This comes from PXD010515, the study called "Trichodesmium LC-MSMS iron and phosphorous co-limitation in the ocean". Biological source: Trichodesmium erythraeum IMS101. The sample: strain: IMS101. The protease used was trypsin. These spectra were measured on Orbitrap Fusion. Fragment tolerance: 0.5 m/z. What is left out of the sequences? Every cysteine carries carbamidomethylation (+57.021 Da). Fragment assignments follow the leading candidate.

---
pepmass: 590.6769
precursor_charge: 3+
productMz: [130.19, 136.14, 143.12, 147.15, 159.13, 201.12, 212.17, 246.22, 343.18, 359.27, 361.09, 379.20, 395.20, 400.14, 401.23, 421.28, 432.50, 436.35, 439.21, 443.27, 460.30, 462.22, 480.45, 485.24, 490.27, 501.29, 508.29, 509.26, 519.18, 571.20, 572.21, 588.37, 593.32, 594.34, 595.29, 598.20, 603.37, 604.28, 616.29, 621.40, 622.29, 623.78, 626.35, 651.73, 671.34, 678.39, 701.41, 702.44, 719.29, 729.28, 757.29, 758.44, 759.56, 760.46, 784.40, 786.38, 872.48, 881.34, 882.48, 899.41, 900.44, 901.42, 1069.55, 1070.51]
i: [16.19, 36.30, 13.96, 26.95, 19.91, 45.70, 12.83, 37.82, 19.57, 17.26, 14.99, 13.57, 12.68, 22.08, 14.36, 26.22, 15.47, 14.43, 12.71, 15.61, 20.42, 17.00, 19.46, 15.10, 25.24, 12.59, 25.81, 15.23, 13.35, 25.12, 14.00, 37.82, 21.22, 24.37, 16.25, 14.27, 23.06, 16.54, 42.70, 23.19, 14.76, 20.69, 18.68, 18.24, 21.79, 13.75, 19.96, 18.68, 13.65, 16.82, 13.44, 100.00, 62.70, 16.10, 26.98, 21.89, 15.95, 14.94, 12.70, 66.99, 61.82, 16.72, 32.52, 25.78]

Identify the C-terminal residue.
Lysine, written K.

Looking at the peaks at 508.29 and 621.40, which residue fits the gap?
For a gap of 113.11, the match is leucine or isoleucine (L/I), with residue mass 113.08.

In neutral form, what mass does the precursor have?
The value is 1769.009 Da, the product of (m/z − 1.00728) and 3.

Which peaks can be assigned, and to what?
147.15	y1 +K
246.22	y2 +V
359.27	y3 +L
460.30	y4 +T
588.37	y5 +Q
701.41	y6 +L
758.44	y7 +G
436.35	y8^2+ +L
421.28	b4
508.29	b5 +S
621.40	b6 +L
784.40	b7 +Y
899.41	b8 +D
1069.55	b10 +LG
443.27	y4-NH3
490.27	b5-H2O
603.37	b6-H2O
143.12	a2
136.14	imm(Y)
759.56	y7 13C
1070.51	b10 13C

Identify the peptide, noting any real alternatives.
LGIHSLYDLGLQTLVK, probability 99%

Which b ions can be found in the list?
b4, b5, b6, b7, b8 and b10.